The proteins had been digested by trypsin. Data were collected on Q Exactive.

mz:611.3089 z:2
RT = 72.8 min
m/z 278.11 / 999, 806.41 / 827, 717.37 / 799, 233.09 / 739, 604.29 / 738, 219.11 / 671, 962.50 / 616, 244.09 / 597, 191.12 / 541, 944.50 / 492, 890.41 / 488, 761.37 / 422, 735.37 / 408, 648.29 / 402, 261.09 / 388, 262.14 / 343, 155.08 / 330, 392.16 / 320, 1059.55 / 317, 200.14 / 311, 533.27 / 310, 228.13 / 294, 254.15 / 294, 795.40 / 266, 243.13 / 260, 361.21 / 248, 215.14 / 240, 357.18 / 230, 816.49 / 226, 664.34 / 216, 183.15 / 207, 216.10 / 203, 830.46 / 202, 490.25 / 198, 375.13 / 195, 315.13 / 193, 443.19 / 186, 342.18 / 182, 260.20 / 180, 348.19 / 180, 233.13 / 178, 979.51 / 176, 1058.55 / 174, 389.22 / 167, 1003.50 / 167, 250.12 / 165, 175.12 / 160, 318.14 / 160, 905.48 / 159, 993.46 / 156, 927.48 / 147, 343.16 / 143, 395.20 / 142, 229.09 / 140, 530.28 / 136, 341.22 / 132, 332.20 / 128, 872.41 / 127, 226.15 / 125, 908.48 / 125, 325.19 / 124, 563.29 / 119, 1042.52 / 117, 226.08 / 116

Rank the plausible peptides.
- AFIELN(deam)GQNSK (prob. 0.98)

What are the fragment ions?
219.11 -> b2; 191.12 -> a2; 890.41 -> y8; 761.37 -> y7; 648.29 -> y6; 533.27 -> y5; 348.19 -> y3; 1003.50 -> y9; 332.20 -> b3; 872.41 -> y8-18

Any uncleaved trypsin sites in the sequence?
None were missed.

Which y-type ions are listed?
y3, y5, y6, y7, y8 and y9.